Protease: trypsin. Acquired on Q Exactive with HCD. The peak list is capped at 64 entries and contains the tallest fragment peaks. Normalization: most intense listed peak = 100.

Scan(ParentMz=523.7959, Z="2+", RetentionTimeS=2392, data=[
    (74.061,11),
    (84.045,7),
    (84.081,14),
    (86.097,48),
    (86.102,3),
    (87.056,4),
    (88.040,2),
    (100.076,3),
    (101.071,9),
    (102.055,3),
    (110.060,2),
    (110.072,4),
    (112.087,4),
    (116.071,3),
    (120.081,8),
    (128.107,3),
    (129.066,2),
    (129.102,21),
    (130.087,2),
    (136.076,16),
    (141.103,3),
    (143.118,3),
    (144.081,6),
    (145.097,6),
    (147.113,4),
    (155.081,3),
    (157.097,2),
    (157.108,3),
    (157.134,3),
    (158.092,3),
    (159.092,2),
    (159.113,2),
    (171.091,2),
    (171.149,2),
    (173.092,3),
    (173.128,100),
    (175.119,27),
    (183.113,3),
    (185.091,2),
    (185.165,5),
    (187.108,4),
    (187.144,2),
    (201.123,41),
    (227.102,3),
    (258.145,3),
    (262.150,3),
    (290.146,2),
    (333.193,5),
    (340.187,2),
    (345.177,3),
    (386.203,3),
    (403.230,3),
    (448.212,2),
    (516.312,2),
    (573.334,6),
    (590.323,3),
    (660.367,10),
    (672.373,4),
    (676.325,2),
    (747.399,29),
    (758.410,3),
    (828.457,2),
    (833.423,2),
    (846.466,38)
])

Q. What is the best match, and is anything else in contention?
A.
  TVVSSGLIDR (0.99)

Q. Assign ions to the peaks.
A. a2 173.128; L/I immonium 86.097; b2 201.123; y8 846.466; y7 747.399; y1 175.119; a1 74.061; y6 660.367; y5 573.334; VS internal 187.108; R-NH3 immonium 112.087; y3-NH3 386.203; SSGL internal 345.177; y3 403.230; b2-H2O 183.113; y1-H2O 157.108; y1-NH3 158.092; SGL internal 258.145; VS-CO internal 159.113; y2 290.146; D immonium 88.040; y8-H2O 828.457; y4 516.312